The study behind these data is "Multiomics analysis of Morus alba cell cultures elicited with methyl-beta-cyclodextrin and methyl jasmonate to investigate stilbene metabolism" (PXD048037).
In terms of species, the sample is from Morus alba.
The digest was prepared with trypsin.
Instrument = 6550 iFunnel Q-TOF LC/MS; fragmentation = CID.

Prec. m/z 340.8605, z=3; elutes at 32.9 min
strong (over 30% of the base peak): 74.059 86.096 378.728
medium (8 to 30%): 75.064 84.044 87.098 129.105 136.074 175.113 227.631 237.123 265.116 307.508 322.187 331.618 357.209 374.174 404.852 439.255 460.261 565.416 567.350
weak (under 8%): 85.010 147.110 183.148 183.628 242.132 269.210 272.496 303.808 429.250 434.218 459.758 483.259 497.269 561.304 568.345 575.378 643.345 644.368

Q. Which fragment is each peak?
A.
y1: 147.110
y1 2+: 74.059
y5 2+: 322.187
y6 2+: 378.728
y7 2+: 460.261
b2: 265.116
a2: 237.123
immonium L/I: 86.096
immonium Y: 136.074
immonium L/I isotope: 87.098

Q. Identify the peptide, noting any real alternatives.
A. TYLGRPWK
Match confidence: 0.90

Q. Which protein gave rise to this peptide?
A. Pectinesterase/pectinesterase inhibitor PPE8B (L484_019570, W9RVY7, Morus notabilis), residues 413 to 420; it is shared, with other genes numbering 14.

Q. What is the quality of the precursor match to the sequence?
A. The theoretical m/z is 340.8590, which gives an error of +4.3 ppm.